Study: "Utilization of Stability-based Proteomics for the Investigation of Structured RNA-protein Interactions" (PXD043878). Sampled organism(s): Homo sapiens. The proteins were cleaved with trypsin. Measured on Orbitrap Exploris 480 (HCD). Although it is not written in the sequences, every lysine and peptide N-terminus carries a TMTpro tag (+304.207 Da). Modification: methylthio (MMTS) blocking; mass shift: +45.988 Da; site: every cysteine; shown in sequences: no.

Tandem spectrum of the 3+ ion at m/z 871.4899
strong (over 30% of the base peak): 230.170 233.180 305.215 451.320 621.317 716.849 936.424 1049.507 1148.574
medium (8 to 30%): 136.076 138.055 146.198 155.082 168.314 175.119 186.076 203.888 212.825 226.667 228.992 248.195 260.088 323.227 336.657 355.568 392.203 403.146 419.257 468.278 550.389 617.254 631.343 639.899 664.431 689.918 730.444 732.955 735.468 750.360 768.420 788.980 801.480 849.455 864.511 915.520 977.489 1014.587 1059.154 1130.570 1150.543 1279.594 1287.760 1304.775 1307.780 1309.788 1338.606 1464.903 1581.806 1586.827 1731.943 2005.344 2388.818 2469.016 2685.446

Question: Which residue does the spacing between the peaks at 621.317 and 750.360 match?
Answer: With a residue mass of 129.043, glutamate (E) matches the gap of 129.043.

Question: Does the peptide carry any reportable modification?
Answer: None to report.

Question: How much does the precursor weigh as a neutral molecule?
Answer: 2611.448 Da; that is (m/z − 1.00728) times 3.

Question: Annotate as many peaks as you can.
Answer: y1 451.320, y2 550.389, y3 664.431, y4 735.468, y5 864.511, y8 1464.903, y8++ 732.955, b1 419.257, b3 621.317, b4 750.360, b6 936.424, b7 1049.507, b8 1148.574, y6-H2O++ 639.899, b8-H2O 1130.570, b11-NH3 1731.943, SDEA internal 403.146, PAKE internal 730.444, PAKEA internal 801.480, PAKEAN internal 915.520, tag ion 305.215

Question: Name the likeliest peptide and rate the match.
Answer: NSDEADLVPAKEANVK, 0.99

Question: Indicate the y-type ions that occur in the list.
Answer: y1, y2, y3, y4, y5 and y8.

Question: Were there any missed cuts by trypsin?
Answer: Count: 1. Location: after K11.

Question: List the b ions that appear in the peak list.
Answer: b1, b3, b4, b6, b7 and b8.